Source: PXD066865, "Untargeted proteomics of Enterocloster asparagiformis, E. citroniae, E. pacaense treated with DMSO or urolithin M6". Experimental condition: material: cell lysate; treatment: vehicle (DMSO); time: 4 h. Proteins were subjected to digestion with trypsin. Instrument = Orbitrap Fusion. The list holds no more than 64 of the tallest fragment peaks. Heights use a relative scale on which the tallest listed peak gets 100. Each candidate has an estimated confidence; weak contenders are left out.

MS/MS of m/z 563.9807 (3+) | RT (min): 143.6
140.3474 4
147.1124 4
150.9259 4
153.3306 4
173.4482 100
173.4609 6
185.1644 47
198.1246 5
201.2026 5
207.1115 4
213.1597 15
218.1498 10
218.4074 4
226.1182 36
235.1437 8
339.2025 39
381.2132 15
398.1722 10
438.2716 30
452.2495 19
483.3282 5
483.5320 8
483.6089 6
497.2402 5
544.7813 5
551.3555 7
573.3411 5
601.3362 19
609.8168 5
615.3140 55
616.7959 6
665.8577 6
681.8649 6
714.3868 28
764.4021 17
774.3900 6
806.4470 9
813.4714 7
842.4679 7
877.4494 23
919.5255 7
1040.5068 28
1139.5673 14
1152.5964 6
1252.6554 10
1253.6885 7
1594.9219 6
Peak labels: {"147.1124": "y1 +K", "218.1498": "y2 +A", "381.2132": "y3 +Y", "452.2495": "y4 +A", "615.3140": "y5 +Y", "714.3868": "y6 +V", "877.4494": "y7 +Y", "1040.5068": "y8 +Y", "1139.5673": "y9 +V", "1252.6554": "y10 +I", "213.1597": "b2 +LV", "438.2716": "b4 +PQ", "551.3555": "b5 +I", "185.1644": "a2", "198.1246": "PQ-CO internal", "226.1182": "PQ internal", "339.2025": "PQI internal", "398.1722": "YAY internal", "497.2402": "YVYA internal", "601.3362": "PQIVY internal", "764.4021": "PQIVYY internal"}
Matches: {"LVPQIVYYVYAYAK": "secure"}
Modified residues: none
Precursor mass error: +1.5 ppm
Explained intensity: 64%
Observed mass: 1688.920 Da